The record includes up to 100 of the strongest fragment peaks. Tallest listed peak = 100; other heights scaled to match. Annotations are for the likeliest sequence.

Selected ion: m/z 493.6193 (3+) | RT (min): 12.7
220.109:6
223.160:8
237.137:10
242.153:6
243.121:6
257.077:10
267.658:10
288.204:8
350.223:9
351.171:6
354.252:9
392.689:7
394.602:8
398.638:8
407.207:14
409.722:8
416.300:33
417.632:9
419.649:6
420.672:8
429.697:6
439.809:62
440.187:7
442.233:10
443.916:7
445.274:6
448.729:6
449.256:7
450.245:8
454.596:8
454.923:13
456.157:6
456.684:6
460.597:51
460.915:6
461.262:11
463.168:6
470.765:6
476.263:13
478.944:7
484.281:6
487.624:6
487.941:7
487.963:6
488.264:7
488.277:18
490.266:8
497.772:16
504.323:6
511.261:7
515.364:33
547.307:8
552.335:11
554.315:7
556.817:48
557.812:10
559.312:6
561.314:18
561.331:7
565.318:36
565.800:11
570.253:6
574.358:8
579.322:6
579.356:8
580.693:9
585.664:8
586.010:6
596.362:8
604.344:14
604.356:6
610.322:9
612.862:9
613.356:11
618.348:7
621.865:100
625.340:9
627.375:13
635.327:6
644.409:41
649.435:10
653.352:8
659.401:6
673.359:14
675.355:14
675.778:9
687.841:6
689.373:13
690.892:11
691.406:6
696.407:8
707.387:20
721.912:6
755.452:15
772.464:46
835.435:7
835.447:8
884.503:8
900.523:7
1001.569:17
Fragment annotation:
  288.204 y2
  416.300 y3
  515.364 y4
  644.409 y5
  772.464 y6
  900.523 y7
  1001.569 y8
  565.318 y9++
  621.865 y10++
  460.597 y11+++
  237.137 b2
  350.223 b3
  579.322 b5
  707.387 b6
  835.447 b7
  627.375 y5-NH3
  755.452 y6-NH3
  556.817 y9-NH3++
  612.862 y10-H2O++
  613.356 y10-NH3++
  561.314 b5-H2O
  689.373 b6-H2O
  487.624 parent-H2O+++
  487.941 parent-NH3+++
Best hit: VHLQTQQEVKLR, probability 99%
Mods: none
Chemical formula: C64H111N21O19
Calculated mass: 1477.8365 Da
Precursor error: -0.3 ppm
Cleavages seen: 10 of 11
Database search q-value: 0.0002
Protein match: Mitochondrial dicarboxylate carrier (Slc25a10, Q9QZD8)
Location: 31-42
Organism: Mus musculus
Precursor neutral mass: 1477.836 Da
Order not shown by the fragments: L11-R12

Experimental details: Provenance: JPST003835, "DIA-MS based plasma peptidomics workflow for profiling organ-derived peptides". Organism(s): Mus musculus. Sample details: material: liver; extract: endogenous peptide extract. Note that the peptides were measured with no protease digestion. Instrument for these spectra: timsTOF HT.